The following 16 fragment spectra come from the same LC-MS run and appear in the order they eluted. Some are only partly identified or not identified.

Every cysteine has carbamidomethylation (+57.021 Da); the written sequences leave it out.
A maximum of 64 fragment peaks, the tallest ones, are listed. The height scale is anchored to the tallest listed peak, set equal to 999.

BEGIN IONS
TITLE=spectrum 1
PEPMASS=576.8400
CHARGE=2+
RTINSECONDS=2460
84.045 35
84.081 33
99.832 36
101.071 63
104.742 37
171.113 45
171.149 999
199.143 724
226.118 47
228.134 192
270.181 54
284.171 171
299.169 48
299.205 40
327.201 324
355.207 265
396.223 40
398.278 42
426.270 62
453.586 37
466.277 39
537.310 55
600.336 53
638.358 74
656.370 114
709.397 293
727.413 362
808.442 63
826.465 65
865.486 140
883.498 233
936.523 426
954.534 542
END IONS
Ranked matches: no peptide assigned

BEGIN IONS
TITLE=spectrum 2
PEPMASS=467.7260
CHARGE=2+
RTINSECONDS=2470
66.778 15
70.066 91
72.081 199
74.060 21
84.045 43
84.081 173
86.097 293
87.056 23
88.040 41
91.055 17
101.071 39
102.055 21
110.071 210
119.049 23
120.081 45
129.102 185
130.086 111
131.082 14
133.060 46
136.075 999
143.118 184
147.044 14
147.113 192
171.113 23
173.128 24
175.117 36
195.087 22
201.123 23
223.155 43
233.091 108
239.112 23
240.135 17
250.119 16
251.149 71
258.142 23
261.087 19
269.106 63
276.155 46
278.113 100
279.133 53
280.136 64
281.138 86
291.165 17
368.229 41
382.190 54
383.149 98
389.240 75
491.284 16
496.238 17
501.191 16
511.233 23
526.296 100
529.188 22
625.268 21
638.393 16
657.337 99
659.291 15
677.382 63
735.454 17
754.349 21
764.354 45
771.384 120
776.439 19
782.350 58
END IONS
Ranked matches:
1. YNMHLEK - very high, 99%
Peak assignments: {"84.045": "immonium E-H2O", "84.081": "immonium K-NH3", "86.097": "immonium L/I", "87.056": "immonium N", "102.055": "immonium E", "110.071": "immonium H", "129.102": "y1-H2O", "130.086": "y1-NH3", "136.075": "immonium Y", "147.113": "y1", "223.155": "internal HL-CO", "250.119": "a2", "251.149": "internal HL", "258.142": "y2-H2O", "261.087": "b2-NH3", "269.106": "internal MH", "276.155": "y2", "278.113": "b2", "382.190": "internal MHL", "383.149": "internal NMH", "389.240": "y3", "511.233": "internal MHLE", "526.296": "y4", "529.188": "b4-NH3", "657.337": "y5", "659.291": "b5", "754.349": "y6-NH3", "771.384": "y6"}

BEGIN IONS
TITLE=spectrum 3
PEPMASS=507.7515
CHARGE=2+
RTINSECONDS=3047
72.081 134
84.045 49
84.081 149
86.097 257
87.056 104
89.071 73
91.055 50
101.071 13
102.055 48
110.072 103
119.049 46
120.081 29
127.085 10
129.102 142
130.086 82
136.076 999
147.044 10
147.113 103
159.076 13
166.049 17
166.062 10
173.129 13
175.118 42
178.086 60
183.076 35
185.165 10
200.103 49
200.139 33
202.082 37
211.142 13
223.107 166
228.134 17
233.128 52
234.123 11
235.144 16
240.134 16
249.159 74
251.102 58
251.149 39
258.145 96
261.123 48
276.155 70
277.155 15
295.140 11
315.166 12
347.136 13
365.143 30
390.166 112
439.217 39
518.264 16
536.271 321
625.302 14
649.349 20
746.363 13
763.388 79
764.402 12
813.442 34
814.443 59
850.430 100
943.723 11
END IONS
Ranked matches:
1. YSNLPYEK selected as M+1 - very high, 99%
Peak assignments: {"84.045": "immonium E-H2O", "84.081": "immonium K-NH3", "86.097": "immonium L/I", "87.056": "immonium N", "102.055": "immonium E", "129.102": "y1-H2O", "130.086": "y1-NH3", "136.076": "immonium Y", "147.113": "y1", "200.139": "internal NL-CO", "202.082": "internal SN", "211.142": "internal LP", "223.107": "a2", "228.134": "internal NL", "233.128": "internal PY-CO", "251.102": "b2", "258.145": "y2-H2O", "261.123": "internal PY", "276.155": "y2", "315.166": "internal SNL", "347.136": "b3-H2O", "365.143": "b3", "390.166": "internal PYE", "439.217": "y3", "518.264": "y4-H2O", "536.271": "y4", "649.349": "y5", "850.430": "y7"}

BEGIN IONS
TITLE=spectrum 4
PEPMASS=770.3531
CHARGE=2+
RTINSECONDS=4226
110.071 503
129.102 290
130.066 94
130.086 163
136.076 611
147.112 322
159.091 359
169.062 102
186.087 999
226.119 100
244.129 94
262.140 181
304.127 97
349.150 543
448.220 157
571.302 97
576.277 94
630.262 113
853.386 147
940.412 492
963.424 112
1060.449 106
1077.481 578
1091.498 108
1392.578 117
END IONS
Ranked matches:
1. ANYLHSNYQWDK selected as M+1 - very high, 99%
Peak assignments: {"110.071": "immonium H", "129.102": "y1-H2O", "130.086": "y1-NH3", "136.076": "immonium Y", "147.112": "y1", "159.091": "immonium W", "169.062": "b2-NH3", "186.087": "b2", "244.129": "y2-H2O", "262.140": "y2", "349.150": "b3", "448.220": "y3", "576.277": "y4", "853.386": "y6", "940.412": "y7", "963.424": "b8", "1060.449": "y8-NH3", "1077.481": "y8", "1091.498": "b9", "1392.578": "b11"}

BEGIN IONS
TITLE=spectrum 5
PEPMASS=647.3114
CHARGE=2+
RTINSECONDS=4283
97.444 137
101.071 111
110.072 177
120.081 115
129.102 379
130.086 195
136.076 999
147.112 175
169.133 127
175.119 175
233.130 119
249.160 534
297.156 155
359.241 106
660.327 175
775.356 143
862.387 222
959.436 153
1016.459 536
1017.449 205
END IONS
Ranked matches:
1. IYGPSDADDALR selected as M+1 - very high, 99%
Peak assignments: {"136.076": "immonium Y", "175.119": "y1", "249.160": "a2", "359.241": "y3", "660.327": "y6", "775.356": "y7", "862.387": "y8", "959.436": "y9", "1016.459": "y10"}

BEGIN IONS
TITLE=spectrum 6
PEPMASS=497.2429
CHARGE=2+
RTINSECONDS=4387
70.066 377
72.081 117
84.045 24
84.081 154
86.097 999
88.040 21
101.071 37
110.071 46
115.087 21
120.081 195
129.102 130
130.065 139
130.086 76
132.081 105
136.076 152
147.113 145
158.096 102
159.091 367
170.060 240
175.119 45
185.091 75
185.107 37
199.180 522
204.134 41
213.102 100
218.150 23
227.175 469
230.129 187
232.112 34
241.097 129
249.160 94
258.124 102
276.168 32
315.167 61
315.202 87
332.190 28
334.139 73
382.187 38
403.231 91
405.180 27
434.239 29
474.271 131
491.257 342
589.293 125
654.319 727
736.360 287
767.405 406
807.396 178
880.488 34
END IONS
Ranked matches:
1. WAFDAAQGK - very high, 99%
Peak assignments: {"84.045": "immonium Q-NH3", "84.081": "immonium K-NH3", "88.040": "immonium D", "101.071": "immonium Q", "120.081": "immonium F", "129.102": "y1-H2O", "130.086": "y1-NH3", "147.113": "y1", "159.091": "immonium W", "204.134": "y2", "230.129": "a2", "258.124": "b2", "315.167": "y3-NH3", "332.190": "y3", "334.139": "internal AFD", "403.231": "y4", "474.271": "y5", "589.293": "y6", "736.360": "y7", "807.396": "y8"}

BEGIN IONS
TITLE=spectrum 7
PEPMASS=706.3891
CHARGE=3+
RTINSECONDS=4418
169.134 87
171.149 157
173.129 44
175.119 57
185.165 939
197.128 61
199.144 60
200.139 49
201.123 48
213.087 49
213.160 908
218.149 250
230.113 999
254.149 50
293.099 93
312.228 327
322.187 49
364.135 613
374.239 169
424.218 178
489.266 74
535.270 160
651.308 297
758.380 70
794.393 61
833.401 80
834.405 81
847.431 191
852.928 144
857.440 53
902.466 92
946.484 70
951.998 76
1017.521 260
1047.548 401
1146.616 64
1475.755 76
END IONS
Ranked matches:
1. VLVVTQGSNAKALTQDDGVAK selected as M+3 - low, 40%
2. VLVVTQGSN[+0.9840]AKALTQDDGVAK selected as M+2 - low, 40%
3. VLVVTQ[+0.9840]GSNAKALTQDDGVAK selected as M+2 - very low, 5%
Peak assignments for the first candidate: {"171.149": "internal VV-CO", "185.165": "a2", "199.144": "internal VV", "200.139": "y2-H2O", "201.123": "y2-NH3", "213.160": "b2", "218.149": "y2", "230.113": "internal TQ", "312.228": "b3", "374.239": "y4", "489.266": "y5", "833.401": "y8", "834.405": "y8 iso1", "946.484": "y9", "1017.521": "y10"}

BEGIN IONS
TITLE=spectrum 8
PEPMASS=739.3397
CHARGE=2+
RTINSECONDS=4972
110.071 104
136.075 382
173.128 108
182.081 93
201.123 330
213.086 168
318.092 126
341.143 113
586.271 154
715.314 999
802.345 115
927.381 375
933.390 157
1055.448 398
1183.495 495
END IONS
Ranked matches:
1. NRWEEPDQQLY - very high, 99%
Peak assignments: {"136.075": "immonium Y", "182.081": "y1", "213.086": "internal PD", "341.143": "internal PDQ", "586.271": "b4", "715.314": "b5", "927.381": "b7", "1055.448": "b8", "1183.495": "b9"}

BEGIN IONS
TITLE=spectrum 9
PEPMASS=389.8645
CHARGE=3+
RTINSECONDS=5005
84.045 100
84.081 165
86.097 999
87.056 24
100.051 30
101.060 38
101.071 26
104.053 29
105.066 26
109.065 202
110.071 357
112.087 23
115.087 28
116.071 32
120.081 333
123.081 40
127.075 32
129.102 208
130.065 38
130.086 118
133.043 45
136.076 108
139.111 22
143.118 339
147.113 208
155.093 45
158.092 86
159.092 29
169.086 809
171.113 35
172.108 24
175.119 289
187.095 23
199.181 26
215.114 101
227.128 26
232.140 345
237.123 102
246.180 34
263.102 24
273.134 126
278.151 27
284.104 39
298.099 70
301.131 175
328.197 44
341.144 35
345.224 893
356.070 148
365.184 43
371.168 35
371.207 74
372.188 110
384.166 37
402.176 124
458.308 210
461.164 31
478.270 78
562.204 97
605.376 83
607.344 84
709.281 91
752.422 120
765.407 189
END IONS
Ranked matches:
1. TYHCFLLGR selected as M+1 - very high, 99%
Peak assignments: {"86.097": "immonium L/I", "110.071": "immonium H", "112.087": "immonium R-NH3", "120.081": "immonium F", "133.043": "immonium C(cam)", "136.076": "immonium Y", "143.118": "internal LG-CO", "158.092": "y1-NH3", "171.113": "internal LG", "175.119": "y1", "215.114": "y2-NH3", "232.140": "y2", "237.123": "a2", "273.134": "internal YH-CO", "298.099": "internal HC", "301.131": "internal YH", "328.197": "y3-NH3", "345.224": "y3", "384.166": "b3-H2O", "402.176": "b3", "458.308": "y4", "562.204": "b4", "605.376": "y5", "709.281": "b5", "765.407": "y6"}

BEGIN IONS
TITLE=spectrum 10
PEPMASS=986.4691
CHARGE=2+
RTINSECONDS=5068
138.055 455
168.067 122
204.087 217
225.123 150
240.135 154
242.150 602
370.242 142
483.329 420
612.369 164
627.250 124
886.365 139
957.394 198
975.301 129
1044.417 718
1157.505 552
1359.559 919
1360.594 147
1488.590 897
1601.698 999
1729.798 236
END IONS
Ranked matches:
1. IQKLESDISAQMEYCR selected as M+1 - very high, 99%
Peak assignments: {"225.123": "b2-NH3", "242.150": "b2", "370.242": "b3", "483.329": "b4", "612.369": "b5", "627.250": "y4", "886.365": "y6", "957.394": "y7", "1044.417": "y8", "1157.505": "y9", "1359.559": "y11", "1488.590": "y12", "1601.698": "y13", "1729.798": "y14"}

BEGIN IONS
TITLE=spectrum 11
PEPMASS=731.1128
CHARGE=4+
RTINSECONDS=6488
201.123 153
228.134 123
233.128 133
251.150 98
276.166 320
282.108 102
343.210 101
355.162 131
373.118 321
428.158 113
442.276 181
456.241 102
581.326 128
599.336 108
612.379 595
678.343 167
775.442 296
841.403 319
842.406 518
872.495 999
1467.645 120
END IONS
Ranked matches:
1. AGGSN[+0.9840]GGSGNKPQGPEAPAEGLNPYGLVAPR selected as M+1 - low, 45%
2. AGGSNGGSGN[+0.9840]KPQGPEAPAEGLNPYGLVAPR selected as M+1 - very low, 10%
Peak assignments for the first candidate: {"228.134": "internal LN", "343.210": "y3", "355.162": "internal GPEA", "442.276": "y4", "612.379": "y6", "775.442": "y7", "872.495": "y8", "1467.645": "b17"}

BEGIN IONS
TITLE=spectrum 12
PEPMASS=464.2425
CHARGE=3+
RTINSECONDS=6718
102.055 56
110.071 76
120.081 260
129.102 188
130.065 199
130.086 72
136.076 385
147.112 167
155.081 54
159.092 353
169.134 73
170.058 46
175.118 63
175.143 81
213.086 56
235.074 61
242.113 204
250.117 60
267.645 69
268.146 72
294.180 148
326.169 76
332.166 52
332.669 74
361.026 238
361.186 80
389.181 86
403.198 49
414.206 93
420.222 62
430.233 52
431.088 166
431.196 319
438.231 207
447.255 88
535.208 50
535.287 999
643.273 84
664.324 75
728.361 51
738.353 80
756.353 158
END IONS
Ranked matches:
1. M[+15.9949]SPVPDLVPGSFK selected as M+1 - very high, 99%
Peak assignments: {"120.081": "immonium F", "129.102": "y1-H2O", "130.086": "y1-NH3", "147.112": "y1", "155.081": "internal PG", "213.086": "internal PD", "235.074": "b2", "242.113": "internal PGS", "268.146": "y5^2", "294.180": "y2", "326.169": "internal PDL", "389.181": "internal PGSF", "403.198": "a4", "420.222": "y4-H2O", "431.196": "b4", "438.231": "y4", "535.287": "y5", "643.273": "b6", "728.361": "a7", "738.353": "b7-H2O", "756.353": "b7"}

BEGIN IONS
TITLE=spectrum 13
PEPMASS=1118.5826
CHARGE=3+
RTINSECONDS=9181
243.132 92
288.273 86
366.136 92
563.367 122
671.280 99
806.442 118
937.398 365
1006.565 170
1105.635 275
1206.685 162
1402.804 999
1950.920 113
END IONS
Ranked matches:
1. LESEETIVLEAHDAQGDIPVTVTVQDFLKR selected as M+1 - low, 60%
Peak assignments: {"243.132": "b2", "563.367": "y4", "671.280": "b6-H2O", "806.442": "y6", "1006.565": "y8", "1105.635": "y9", "1206.685": "y10", "1402.804": "y12", "1950.920": "b18"}

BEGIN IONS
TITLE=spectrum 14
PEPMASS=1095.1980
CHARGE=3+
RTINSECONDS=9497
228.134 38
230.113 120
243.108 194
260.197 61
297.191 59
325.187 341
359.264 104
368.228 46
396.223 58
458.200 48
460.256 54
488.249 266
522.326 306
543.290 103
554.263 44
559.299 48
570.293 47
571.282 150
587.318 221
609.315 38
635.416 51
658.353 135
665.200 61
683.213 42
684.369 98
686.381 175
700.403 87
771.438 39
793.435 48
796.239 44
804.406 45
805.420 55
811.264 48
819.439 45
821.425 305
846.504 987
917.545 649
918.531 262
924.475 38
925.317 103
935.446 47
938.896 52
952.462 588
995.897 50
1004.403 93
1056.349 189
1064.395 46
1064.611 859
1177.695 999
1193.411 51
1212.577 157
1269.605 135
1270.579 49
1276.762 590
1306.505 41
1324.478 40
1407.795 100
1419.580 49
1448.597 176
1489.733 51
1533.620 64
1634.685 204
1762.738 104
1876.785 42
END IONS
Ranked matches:
1. NTQNLLHMPYGCGEQN[+0.9840]M[+15.9949]VLFAPNIYVLK selected as M+2 - low, 60%
2. NTQNLLHMPYGCGEQ[+0.9840]NM[+15.9949]VLFAPNIYVLK selected as M+2 - very low, 25%
Peak assignments for the first candidate: {"228.134": "internal NL", "230.113": "internal TQ", "243.108": "internal QN", "260.197": "y2", "325.187": "internal PNI", "359.264": "y3", "396.223": "internal APNI", "458.200": "b4", "488.249": "internal PNIY", "522.326": "y4", "543.290": "a5", "554.263": "b5-NH3", "571.282": "b5", "587.318": "internal PNIYV", "635.416": "y5", "684.369": "b6", "700.403": "internal PNIYVL", "793.435": "a7", "804.406": "b7-NH3", "821.425": "b7", "846.504": "y7", "917.545": "y8", "924.475": "a8", "935.446": "b8-NH3", "952.462": "b8", "1064.611": "y9", "1177.695": "y10", "1212.577": "b10", "1269.605": "b11", "1276.762": "y11"}

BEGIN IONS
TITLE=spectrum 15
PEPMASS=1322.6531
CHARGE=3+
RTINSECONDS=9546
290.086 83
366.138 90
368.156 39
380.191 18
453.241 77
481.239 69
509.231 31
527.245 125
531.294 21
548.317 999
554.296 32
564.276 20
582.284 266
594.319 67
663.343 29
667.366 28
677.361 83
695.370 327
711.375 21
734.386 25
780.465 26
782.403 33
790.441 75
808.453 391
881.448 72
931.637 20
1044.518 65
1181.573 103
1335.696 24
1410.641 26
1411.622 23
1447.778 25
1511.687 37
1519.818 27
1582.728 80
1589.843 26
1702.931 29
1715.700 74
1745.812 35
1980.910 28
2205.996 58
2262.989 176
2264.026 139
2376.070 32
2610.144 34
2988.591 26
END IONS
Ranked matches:
1. TITHELLPSINDIAAIGPESFYATNDHYFADPYLR selected as M+1 - very high, 99%
Peak assignments: {"368.156": "internal THE", "380.191": "internal HEL", "453.241": "b4", "481.239": "internal ITHE", "527.245": "internal PSIND", "531.294": "y4-NH3", "548.317": "y4", "564.276": "b5-H2O", "582.284": "b5", "663.343": "y5", "677.361": "b6-H2O", "695.370": "b6", "734.386": "y6", "790.441": "b7-H2O", "808.453": "b7", "881.448": "y7", "1044.518": "y8", "1181.573": "y9", "1410.641": "y11", "1447.778": "b13", "1511.687": "y12", "1582.728": "y13", "1589.843": "b15", "1702.931": "b16", "1745.812": "y14", "2205.996": "y18", "2262.989": "y19", "2376.070": "y20"}

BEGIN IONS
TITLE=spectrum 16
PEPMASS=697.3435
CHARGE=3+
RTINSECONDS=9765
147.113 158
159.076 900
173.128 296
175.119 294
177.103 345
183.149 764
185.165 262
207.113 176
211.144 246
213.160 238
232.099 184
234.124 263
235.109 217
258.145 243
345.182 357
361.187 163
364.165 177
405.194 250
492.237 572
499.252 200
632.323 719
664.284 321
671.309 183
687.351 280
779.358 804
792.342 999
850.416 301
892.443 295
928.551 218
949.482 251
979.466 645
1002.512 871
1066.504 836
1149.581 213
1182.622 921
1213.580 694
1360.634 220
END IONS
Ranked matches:
1. SAGTSLVNFFSSLM[+15.9949]NLEEK - very high, 99%
Peak assignments: {"147.113": "y1", "159.076": "b2", "258.145": "y2-H2O", "361.187": "internal VNF", "405.194": "y3", "499.252": "b6-H2O", "632.323": "y5", "779.358": "y6", "892.443": "y7", "979.466": "y8", "1002.512": "y9-CH4SO", "1066.504": "y9", "1149.581": "y10-CH4SO", "1213.580": "y10", "1360.634": "y11"}

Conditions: The protease used was trypsin. Mass spectrometer used: Q Exactive Plus.